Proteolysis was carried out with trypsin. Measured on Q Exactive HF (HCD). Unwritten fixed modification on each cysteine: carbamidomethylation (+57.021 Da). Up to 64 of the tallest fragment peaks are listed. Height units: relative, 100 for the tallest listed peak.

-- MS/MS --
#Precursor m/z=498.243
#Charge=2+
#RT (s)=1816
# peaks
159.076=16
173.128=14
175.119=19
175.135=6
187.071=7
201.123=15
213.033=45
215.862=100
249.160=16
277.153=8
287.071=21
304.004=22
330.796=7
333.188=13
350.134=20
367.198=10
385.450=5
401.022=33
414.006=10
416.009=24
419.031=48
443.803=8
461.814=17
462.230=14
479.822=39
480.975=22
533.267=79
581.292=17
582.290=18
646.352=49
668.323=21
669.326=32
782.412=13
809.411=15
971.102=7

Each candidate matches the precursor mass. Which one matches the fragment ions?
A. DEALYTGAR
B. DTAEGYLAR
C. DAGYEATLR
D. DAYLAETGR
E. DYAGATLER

Option D: DAYLAETGR. Tally of matched b and y ions: 1 for A, 1 for B, 3 for C, 8 for D and 3 for E.

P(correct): 0.99
Matched peaks:
159.08,a2
175.12,y1
187.07,b2
333.19,y3
350.13,b3
462.23,y4
533.27,y5
646.35,y6
809.41,y7